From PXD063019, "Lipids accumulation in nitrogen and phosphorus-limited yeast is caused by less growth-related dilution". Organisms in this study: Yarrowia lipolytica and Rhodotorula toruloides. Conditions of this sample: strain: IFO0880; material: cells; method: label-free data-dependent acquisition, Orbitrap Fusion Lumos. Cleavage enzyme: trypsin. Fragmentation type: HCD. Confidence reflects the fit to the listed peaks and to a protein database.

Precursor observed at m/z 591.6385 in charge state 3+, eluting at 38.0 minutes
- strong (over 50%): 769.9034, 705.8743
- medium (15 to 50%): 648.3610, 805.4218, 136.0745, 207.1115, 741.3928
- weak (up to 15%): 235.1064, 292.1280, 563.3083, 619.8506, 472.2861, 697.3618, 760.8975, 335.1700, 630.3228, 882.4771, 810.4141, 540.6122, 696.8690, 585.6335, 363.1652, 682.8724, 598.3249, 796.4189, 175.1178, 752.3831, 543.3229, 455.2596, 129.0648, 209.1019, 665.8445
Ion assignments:
* 769.9034 = y16^2
* 705.8743 = y14^2
* 648.3610 = y13^2
* 805.4218 = y17^2
* 136.0745 = Y immonium
* 207.1115 = a2
* 741.3928 = y15^2
* 235.1064 = b2
* 292.1280 = b3
* 563.3083 = y11^2
* 619.8506 = y12^2
* 472.2861 = y4
* 697.3618 = y14-NH3^2
* 760.8975 = y16-H2O^2
* 335.1700 = a4
* 882.4771 = y9
* 696.8690 = y14-H2O^2
* 585.6335 = precursor-H2O^3
* 363.1652 = b4
* 796.4189 = y17-H2O^2
* 175.1178 = y1
* 543.3229 = y5
* 455.2596 = y4-NH3
* 129.0648 = AG internal
Candidate: YAGADGLSRGPNAAPLSR
Match confidence: near certain
Lower-ranked matches: nothing close
Precursor error: -1.6 ppm
Observed mass: 1771.894 Da
Order not fixed by the main ion series: S8-R9, G10-A13, P15-S17